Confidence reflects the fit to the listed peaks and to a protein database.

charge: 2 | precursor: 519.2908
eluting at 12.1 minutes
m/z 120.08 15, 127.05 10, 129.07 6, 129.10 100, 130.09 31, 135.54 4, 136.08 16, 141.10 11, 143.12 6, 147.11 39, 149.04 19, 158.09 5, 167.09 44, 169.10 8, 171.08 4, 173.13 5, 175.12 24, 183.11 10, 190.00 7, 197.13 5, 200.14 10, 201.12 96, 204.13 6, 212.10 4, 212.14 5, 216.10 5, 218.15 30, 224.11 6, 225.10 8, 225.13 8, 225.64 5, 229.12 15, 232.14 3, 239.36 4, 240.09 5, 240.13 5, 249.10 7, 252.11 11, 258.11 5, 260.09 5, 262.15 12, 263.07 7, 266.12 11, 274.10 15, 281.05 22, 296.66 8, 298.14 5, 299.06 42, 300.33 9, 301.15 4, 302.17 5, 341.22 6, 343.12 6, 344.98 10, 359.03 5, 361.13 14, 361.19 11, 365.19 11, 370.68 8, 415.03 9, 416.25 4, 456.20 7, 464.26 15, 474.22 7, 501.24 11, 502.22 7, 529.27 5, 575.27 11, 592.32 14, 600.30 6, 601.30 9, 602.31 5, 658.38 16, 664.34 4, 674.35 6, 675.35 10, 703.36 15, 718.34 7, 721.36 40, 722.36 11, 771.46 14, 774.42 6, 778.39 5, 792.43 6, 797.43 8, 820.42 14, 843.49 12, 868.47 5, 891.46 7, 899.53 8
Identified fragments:
ion	m/z
y1-H2O	129.10
y1-NH3	130.09
y1	147.11
a1	167.09
y2-H2O	200.14
y2-NH3	201.12
y2	218.15
a2	224.11
b2	252.11
b5^2+	296.66
internal LVQ	341.22
b3	365.19
b4	464.26
b5	592.32
b6-H2O	703.36
b6	721.36
a7	792.43
b7	820.42
y8	843.49
b8	891.46
First choice: H[Carbamidomethyl]GLVQEVAK
Posterior probability: 0.70
Close rivals: [Carbamidomethyl]-HGLVQEVAK, probability 0.20
Same sequence; the site is what is uncertain.
Measured neutral mass: 1036.567 Da

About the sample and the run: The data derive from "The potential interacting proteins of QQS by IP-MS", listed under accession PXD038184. Species sampled: Arabidopsis thaliana. The study looks for proteins that interact with QQS during Arabidopsis pollen development. Anther proteins from wild type and from plants overexpressing tagged QQS (35S:QQS-Flag or 35S:QQS-GFP) at flower stages 12-15 were immunoprecipitated with anti-Flag or GFP-Trap beads and analysed by mass spectrometry. Experimental condition: material: anthers; time: flower stage 12-15; extract: immunoprecipitate. Digestion: trypsin. Note that the data were acquired on LTQ with HCD fragmentation.